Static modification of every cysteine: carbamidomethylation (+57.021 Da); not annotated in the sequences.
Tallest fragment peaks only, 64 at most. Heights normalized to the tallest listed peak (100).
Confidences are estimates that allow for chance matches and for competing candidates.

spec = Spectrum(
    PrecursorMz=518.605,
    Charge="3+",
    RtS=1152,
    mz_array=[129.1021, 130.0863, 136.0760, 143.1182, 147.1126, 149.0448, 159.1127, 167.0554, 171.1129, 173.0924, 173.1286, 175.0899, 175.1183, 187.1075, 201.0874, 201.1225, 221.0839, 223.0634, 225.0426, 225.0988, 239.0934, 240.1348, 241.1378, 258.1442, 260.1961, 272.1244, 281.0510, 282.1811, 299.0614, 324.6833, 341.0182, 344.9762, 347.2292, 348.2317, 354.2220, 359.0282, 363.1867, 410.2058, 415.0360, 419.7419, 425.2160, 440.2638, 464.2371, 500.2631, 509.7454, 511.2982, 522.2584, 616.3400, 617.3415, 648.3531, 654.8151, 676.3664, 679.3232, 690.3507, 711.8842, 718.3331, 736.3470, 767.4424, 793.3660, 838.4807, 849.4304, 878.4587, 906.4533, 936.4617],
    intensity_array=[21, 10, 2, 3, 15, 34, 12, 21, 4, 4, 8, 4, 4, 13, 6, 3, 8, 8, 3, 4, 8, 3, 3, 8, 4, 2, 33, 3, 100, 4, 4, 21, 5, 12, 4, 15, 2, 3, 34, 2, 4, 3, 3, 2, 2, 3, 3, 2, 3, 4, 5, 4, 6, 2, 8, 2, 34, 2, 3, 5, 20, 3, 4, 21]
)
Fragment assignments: y1 +K 147.1126 | y4 +HGV 440.2638 | y5 +A 511.2982 | y6 +H 648.3531 | y6++ 324.6833 | y12++ 676.3664 | y13++ +A 711.8842 | b7 793.3660 | b8 +I 906.4533 | b9++ +H 522.2584 | b12++ +AHG 654.8151 | y1-H2O 129.1021 | y1-NH3 130.0863 | a2 175.0899 | a8 878.4587 | immonium Y 136.0760
Candidate peptides:
1. MASRPYSIHAHGVK [fairly confident]
Mods: none | Calculated monoisotopic mass: 1552.7933 Da | Cleavages seen: 8 of 13 | Species: Dicentrarchus labrax | Measured neutral mass: 1552.793 Da | Peptide ends: one end was not made by the enzyme

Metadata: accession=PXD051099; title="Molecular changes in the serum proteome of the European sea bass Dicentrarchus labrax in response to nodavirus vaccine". The biological source of the sample is Dicentrarchus labrax. Experimental condition: material: blood serum. The protease here was trypsin. The mass spectrometer was Orbitrap Exploris 480.